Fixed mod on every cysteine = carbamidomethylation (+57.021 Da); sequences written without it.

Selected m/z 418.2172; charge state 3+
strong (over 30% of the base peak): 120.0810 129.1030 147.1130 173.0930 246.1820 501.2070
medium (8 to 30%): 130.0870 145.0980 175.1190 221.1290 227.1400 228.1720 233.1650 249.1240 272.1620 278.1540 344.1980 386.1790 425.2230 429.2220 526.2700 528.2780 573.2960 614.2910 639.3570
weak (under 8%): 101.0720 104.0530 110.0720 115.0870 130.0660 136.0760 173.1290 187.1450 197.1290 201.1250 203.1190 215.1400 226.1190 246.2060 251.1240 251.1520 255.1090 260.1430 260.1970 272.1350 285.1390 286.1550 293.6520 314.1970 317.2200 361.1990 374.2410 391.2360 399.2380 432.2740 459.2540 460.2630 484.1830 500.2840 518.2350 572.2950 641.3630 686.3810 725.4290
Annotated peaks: {"147.11": "y1 +K", "278.15": "y2 +M", "425.22": "y3 +F", "526.27": "y4 +T", "639.36": "y5 +I", "272.14": "b2 +DR", "386.18": "b3 +N", "501.21": "b4 +D", "614.29": "b5 +I", "129.10": "y1-H2O", "130.09": "y1-NH3", "260.14": "y2-H2O", "255.11": "b2-NH3", "484.18": "b4-NH3", "187.15": "internal-IT-CO", "197.13": "internal-IT-H2O", "215.14": "internal-IT", "221.13": "internal-TF-CO", "249.12": "internal-TF", "104.05": "Imm-M", "120.08": "Imm-F"}
Leading candidate: DRNDIITFMK
P(correct): 0.99
Alternatives: -
PTMs: none
Elemental formula: C54H89N15O17S
Monoisotopic mass: 1251.6282 Da
Precursor error: +1.3 ppm
Backbone bonds with an ion: 8 of 9
Source protein: Cytochrome c (cyc-1, P00048)
Location: 95-104
Species: Neurospora crassa
Measured neutral mass: 1251.630 Da
Order taken from the database: D1-R2

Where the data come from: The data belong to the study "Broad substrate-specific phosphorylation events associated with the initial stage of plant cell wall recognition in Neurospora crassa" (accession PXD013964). Source species: Neurospora crassa. Conditions of this sample: strain: FGSC 2489; genotype: wild type; medium: Vogel's salts, pre-grown on 2% sucrose; treatment: D-xylose; dose: 2 mM; time: 2 minute. Proteins were cut into peptides with trypsin. Instrument: Q Exactive.